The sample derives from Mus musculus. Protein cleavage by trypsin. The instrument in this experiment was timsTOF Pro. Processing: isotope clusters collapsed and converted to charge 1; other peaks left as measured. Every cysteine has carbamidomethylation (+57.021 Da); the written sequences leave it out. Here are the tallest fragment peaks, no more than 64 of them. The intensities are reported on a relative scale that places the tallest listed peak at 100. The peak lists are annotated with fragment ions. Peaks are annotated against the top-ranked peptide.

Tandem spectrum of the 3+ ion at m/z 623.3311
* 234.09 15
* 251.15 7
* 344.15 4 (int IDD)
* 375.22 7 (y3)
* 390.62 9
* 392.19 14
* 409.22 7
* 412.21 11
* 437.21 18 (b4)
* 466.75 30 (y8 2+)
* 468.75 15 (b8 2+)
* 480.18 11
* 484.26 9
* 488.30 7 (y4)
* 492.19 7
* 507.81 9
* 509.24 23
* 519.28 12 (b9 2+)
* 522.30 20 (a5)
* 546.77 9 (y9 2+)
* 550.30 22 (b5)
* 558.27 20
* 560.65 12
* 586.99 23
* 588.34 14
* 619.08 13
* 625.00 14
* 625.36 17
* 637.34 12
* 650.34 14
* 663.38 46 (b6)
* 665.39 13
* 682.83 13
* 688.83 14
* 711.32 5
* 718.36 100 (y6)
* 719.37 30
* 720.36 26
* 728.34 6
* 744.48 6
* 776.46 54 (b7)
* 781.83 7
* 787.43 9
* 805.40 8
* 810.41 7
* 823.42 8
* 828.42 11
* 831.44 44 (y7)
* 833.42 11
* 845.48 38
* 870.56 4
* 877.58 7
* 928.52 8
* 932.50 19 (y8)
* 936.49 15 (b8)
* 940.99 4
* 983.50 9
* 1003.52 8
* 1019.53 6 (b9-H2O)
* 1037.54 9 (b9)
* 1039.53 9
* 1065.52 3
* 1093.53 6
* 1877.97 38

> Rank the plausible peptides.
ADIHLLICTIDDLIDK (firm, 99%)

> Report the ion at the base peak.
The signal at m/z 718.36 corresponds to y6, namely the last 6 residues (DDLIDK), charge 1+.